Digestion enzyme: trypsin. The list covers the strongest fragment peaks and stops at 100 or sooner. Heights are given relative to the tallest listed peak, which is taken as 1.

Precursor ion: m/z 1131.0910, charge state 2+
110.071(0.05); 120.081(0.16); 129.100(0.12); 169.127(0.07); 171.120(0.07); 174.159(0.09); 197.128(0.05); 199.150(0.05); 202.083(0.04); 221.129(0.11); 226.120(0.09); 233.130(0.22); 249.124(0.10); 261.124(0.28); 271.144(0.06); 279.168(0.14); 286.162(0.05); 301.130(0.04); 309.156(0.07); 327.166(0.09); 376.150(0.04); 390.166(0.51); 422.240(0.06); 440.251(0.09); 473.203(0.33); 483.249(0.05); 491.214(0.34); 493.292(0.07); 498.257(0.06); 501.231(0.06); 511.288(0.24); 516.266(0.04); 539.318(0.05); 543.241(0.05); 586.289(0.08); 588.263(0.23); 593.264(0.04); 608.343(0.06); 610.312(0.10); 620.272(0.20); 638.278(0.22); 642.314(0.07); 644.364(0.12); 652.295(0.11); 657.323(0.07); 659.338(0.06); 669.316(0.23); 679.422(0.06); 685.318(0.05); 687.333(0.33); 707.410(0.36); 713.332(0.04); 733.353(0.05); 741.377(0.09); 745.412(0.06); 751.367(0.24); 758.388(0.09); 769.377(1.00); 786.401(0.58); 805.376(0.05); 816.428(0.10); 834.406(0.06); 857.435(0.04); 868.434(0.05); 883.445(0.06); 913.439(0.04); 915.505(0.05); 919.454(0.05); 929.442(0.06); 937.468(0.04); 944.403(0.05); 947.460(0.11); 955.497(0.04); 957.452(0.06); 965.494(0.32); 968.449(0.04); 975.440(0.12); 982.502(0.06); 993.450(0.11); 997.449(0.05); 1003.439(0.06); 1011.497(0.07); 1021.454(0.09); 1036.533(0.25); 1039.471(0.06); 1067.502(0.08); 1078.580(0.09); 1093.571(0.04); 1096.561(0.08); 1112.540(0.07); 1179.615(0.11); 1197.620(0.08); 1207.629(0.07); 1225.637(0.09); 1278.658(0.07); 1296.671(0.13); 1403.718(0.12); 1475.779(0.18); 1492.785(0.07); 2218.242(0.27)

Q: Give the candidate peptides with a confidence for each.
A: VVSTEGNVPQTLAPVPYETFI
Confidence: 99%
Other candidates: -

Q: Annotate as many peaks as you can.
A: imm F = 120.08; y2 = 279.17; internal-PQT-H2O = 309.16; internal-PQT = 327.17; internal-PYE = 390.17; internal-PQTL = 440.25; internal-PYET = 491.21; b5-H2O = 498.26; internal-PQTLA = 511.29; b5 = 516.27; internal-PVPYE = 586.29; internal-PYETF = 638.28; b7-H2O = 669.32; b7 = 687.33; y6-H2O = 751.37; y6 = 769.38; b8 = 786.40; y7 = 868.43; b9 = 883.45; y8 = 965.49; b10 = 1011.50; y9 = 1036.53; b11 = 1112.54; b12-H2O = 1207.63; b12 = 1225.64; b13-H2O = 1278.66; b13 = 1296.67; y13 = 1475.78; b15 = 1492.79

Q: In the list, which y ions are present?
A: y2, y6, y7, y8, y9 and y13.

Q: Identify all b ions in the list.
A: b5, b7, b8, b9, b10, b11, b12, b13 and b15.

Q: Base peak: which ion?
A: mz=769.377; ion=y6; description=the last 6 residues (PYETFI), charge 1+

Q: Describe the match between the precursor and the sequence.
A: Calculated m/z: 1131.0886; error: +2.1 ppm.